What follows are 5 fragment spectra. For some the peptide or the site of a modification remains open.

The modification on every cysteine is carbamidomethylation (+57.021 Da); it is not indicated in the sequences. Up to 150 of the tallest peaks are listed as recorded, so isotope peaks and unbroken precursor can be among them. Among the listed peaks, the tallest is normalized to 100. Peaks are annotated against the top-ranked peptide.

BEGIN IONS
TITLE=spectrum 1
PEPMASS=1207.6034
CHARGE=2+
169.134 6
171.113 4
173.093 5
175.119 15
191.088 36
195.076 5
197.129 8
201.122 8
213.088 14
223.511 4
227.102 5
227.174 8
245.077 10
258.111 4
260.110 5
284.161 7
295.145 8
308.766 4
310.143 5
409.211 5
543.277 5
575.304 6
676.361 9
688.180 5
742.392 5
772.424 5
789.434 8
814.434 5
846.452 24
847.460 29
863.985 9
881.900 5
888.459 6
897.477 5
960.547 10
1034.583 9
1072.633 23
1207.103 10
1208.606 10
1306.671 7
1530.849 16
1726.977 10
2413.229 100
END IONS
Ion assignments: no assignments
Call: not identified

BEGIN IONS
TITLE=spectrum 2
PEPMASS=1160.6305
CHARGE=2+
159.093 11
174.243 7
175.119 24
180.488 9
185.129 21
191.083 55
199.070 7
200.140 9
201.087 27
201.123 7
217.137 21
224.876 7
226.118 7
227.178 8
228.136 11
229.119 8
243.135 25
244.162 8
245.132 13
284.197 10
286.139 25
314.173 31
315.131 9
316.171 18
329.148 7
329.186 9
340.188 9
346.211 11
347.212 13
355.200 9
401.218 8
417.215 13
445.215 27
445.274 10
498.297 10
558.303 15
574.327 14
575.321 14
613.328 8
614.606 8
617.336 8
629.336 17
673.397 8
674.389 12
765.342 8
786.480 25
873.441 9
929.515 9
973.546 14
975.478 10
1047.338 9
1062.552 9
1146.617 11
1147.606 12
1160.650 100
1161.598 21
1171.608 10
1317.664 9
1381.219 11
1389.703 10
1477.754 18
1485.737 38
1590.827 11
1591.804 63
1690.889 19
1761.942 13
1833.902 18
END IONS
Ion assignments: no assignments
Call: unidentified

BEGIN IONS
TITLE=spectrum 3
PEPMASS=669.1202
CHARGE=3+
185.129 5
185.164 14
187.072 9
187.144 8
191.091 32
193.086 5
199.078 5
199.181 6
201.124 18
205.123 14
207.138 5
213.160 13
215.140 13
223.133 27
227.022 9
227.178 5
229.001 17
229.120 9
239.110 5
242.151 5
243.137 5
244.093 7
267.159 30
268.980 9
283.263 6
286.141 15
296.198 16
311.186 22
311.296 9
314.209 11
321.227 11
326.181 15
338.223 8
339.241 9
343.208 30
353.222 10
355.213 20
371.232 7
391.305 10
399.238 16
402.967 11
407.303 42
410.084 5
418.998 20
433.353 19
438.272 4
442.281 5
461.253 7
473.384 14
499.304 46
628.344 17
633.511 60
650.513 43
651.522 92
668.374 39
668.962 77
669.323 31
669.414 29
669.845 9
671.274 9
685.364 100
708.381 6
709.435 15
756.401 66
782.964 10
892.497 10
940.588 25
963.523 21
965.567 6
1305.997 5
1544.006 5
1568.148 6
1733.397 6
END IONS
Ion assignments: no assignments
Call: no reliable match

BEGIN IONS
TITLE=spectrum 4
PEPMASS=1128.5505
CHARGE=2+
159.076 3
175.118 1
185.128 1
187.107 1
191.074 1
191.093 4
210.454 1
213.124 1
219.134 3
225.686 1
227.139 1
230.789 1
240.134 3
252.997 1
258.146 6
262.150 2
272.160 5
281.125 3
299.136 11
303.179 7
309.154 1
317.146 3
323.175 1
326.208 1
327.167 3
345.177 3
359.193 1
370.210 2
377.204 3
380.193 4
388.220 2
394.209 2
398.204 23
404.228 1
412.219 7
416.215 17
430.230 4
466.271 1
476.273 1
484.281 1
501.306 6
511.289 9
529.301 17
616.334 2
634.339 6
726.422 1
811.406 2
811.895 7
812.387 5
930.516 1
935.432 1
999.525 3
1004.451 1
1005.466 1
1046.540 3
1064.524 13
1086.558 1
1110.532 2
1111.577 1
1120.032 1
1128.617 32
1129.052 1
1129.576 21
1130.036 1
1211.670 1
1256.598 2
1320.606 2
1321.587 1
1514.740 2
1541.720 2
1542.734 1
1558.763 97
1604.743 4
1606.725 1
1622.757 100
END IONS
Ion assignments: no assignments
Call: none found

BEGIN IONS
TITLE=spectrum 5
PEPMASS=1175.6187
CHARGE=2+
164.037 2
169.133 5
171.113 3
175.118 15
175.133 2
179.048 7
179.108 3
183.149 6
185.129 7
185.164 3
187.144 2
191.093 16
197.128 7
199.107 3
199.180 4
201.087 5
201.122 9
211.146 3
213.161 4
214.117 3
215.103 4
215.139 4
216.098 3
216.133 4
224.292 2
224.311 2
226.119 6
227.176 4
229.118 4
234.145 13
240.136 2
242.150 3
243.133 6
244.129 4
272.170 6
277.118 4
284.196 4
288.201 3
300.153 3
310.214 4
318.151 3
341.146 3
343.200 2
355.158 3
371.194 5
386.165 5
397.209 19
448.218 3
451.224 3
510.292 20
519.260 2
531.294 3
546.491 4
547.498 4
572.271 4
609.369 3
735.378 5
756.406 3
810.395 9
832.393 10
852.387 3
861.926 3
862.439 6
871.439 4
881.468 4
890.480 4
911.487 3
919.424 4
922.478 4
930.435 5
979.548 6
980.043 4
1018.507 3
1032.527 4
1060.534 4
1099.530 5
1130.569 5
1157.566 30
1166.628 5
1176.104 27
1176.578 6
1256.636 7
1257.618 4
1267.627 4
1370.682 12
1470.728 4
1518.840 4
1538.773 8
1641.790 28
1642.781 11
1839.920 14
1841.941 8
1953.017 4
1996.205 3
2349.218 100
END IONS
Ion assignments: no assignments
Call: not identified

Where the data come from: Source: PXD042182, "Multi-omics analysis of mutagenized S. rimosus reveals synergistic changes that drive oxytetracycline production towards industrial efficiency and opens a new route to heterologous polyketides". Biological source: Streptomyces rimosus subsp. rimosus. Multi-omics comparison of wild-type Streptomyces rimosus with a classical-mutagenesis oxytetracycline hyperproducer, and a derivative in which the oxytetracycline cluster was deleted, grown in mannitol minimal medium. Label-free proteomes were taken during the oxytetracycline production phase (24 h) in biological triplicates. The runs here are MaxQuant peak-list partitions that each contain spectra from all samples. The protease used was trypsin. Run on Q Exactive HF. These are deconvoluted peaks, so an ion of higher charge, the precursor included, can appear at its 1+ m/z.